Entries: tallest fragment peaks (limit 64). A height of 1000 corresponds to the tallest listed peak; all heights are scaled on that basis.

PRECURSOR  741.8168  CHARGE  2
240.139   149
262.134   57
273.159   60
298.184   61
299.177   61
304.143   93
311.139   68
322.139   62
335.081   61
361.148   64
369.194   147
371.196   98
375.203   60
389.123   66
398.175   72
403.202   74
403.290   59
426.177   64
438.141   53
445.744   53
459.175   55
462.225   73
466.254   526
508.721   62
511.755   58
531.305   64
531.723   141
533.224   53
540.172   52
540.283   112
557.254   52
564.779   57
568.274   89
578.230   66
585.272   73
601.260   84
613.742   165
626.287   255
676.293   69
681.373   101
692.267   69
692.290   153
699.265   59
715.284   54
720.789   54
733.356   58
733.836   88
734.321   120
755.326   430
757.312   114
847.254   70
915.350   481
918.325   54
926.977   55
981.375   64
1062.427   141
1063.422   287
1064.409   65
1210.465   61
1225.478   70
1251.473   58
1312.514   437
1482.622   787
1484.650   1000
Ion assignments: y(3) +HGR at 369.194 | y(4) +P at 466.254 | y(5) +C[+57.0215] at 626.287 | y(6) +E at 755.326 | y(7) +C[+57.0215] at 915.350 | y(9) +FY at 1225.478 | y(10) +S at 1312.514 | y(11) 2+ +A at 692.290 | b(5) at 568.274 | b(10) at 1251.473 | b(3)-H2O at 240.139 | a(5) at 540.283 | prec at 1482.622
Proposed sequence: VASFYC[+57.0215]EC[+57.0215]PHGR (0.85); or VASYFC[+57.0215]EC[+57.0215]PHGR (0.15)
PTMs: carbamidomethylation on C6 and carbamidomethylation on C8
Chemical formula: C63H91N19O19S2
Error: +0.7 ppm
Explained intensity: 43%
Bond coverage: 9 of 11
Precursor neutral mass: 1481.619 Da
Order not shown by the fragments: F4-Y5, G11-R12

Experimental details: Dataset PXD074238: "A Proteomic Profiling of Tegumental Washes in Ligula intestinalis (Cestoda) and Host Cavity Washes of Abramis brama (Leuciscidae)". Conditions of this sample: extract: PBS wash with protease inhibitors. The digest was prepared with trypsin. For these measurements the instrument was timsTOF Pro.